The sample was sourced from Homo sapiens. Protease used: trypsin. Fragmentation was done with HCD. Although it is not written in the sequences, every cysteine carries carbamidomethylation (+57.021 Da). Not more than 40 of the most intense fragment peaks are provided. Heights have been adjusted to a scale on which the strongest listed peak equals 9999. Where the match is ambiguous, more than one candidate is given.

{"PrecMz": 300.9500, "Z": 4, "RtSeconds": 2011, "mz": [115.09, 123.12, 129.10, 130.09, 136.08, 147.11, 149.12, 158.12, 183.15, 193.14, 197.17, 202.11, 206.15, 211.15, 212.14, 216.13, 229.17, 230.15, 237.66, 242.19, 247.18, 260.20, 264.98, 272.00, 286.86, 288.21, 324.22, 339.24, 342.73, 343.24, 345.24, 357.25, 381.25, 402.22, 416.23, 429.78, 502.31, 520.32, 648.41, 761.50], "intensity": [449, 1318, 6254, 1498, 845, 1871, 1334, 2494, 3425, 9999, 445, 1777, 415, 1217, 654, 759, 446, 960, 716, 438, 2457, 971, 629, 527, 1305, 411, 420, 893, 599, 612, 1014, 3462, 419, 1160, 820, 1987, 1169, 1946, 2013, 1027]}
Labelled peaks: [(129.10, "y1-H2O"), (130.09, "y1-NH3"), (136.08, "imm(Y)"), (147.11, "y1"), (212.14, "b2-H2O"), (230.15, "b2"), (242.19, "y2-H2O"), (260.20, "y2"), (286.86, "y7+++"), (339.24, "y3-H2O"), (343.24, "b3"), (357.25, "y3"), (381.25, "y6++"), (429.78, "y7++"), (502.31, "y4-H2O"), (520.32, "y4"), (648.41, "y5"), (761.50, "y6")]
Best hit: KTIPIKYPLK, probability 0.99
Mods: none
Calculated mass: 1199.7642 Da
Explained intensity: 46%
Protein: Isoleucine--tRNA ligase, cytoplasmic (IARS1, P41252)
Residues: 839-848
Species: Homo sapiens